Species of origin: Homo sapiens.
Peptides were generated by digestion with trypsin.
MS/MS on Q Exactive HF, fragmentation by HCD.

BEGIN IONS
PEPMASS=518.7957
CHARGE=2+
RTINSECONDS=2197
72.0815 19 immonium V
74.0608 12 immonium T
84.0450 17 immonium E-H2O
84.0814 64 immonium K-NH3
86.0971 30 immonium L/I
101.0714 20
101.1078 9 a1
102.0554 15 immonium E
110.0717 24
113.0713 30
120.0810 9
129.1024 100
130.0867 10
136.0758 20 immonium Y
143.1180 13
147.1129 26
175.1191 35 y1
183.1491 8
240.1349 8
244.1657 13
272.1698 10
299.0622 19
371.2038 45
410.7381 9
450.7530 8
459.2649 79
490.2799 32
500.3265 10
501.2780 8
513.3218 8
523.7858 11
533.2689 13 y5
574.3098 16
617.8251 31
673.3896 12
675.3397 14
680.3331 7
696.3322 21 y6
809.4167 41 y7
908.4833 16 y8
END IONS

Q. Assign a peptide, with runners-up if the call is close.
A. KVLYTGAER - firm

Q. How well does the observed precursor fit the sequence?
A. The expected m/z is 518.7929, making the error +5.4 ppm.